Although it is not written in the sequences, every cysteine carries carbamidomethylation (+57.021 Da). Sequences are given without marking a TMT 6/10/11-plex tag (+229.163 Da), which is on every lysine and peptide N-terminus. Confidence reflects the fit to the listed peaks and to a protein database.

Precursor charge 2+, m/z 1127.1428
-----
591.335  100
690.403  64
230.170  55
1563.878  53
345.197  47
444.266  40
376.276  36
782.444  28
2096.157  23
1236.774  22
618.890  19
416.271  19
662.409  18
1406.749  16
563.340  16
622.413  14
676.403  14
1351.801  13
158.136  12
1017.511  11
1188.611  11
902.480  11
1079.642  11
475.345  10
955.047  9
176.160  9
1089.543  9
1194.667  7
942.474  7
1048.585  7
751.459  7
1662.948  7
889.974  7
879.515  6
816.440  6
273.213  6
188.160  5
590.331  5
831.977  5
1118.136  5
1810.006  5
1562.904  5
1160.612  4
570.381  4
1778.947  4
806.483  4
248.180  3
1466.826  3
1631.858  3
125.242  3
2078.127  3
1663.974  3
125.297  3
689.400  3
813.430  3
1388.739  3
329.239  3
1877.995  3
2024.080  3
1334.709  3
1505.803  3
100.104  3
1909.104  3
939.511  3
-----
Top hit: DVFVPDDKQEFVK (confidence 0.99)
Formula: C96[13C]12H168N19[15N]3O29
Bond coverage: 12 of 12
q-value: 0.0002
From protein: Myosin-7 (MYH7, P12883)
Residues: 36-48
Peak assignments: [(230.170, "intact tag"), (345.197, "b_1"), (376.276, "y_1"), (416.271, "a_2"), (444.266, "b_2"), (475.345, "y_2"), (563.340, "a_3"), (591.335, "b_3"), (618.890, "y_6++"), (622.413, "y_3"), (662.409, "a_4"), (676.403, "y_7++"), (690.403, "b_4"), (751.459, "y_4"), (782.444, "y_9++"), (813.430, "PDDKQ internal"), (816.440, "b_10++"), (831.977, "y_10++"), (879.515, "y_5"), (889.974, "b_11++"), (902.480, "b_6"), (939.511, "b_12++"), (942.474, "PDDKQE internal"), (955.047, "y_12++"), (1017.511, "b_7"), (1118.136, "precursor-H2O++"), (1236.774, "y_6"), (1351.801, "y_7"), (1466.826, "y_8"), (1563.878, "y_9"), (1631.858, "b_10"), (1662.948, "y_10"), (1778.947, "b_11"), (1810.006, "y_11"), (1877.995, "b_12")]

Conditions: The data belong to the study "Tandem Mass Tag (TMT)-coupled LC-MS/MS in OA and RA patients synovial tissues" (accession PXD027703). In terms of species, the sample is from Homo sapiens. Experimental condition: run type: fraction series; material: synovial tissue; mixed groups: rheumatoid arthritis pools and osteoarthritis pools; extract: high pH reversed-phase peptide fraction. The peptides come from proteins digested with trypsin. Acquisition details: instrument Q Exactive, fragmentation HCD.